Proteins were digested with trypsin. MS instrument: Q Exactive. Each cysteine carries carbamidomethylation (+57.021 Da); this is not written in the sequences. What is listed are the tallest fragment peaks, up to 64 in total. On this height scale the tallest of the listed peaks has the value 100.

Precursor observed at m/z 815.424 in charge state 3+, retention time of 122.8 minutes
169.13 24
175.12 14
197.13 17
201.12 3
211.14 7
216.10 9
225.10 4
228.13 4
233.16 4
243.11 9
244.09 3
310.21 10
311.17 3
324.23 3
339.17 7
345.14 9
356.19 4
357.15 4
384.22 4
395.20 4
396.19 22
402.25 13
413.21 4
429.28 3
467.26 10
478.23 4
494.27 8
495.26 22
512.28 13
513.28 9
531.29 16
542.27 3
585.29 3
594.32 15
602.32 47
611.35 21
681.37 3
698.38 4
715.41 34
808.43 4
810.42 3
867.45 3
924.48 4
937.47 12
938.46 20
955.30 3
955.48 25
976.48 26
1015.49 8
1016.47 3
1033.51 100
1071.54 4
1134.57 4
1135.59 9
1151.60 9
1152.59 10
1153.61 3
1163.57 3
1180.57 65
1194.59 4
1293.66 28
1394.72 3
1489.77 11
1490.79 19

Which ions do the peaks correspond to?
y9 1033.51
y10 1180.57
y5 602.32
y6 715.41
y11 1293.66
y8 976.48
b9 955.48
PV-CO internal 169.13
b5-NH3 495.26
b4-NH3 396.19
b6 611.35
b9-NH3 938.46
y13+i 1490.79
PV internal 197.13
y4 531.29
b6-NH3 594.32
y1 175.12
b5 512.28
y3 402.25
b9-H2O 937.47
y13 1489.77
PVL internal 310.21
b11+i 1152.59
b11 1151.60
y4-H2O 513.28
SQE internal 345.14
SQ internal 216.10
b2 243.11
b5-H2O 494.27
y9-H2O 1015.49
b3-NH3 339.17
b2-H2O 225.10
b11-NH3 1134.57
b4-H2O 395.20
NI internal 228.13
b8-H2O 808.43
b3 356.19
b7 698.38
b4 413.21
NIGV internal 384.22
y5-NH3 585.29
b7-NH3 681.37
EN internal 244.09
b13-NH3 1394.72
y9-NH3 1016.47

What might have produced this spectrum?
  QNIGVVSQEPVLFGCTIAENIR - secure, 99%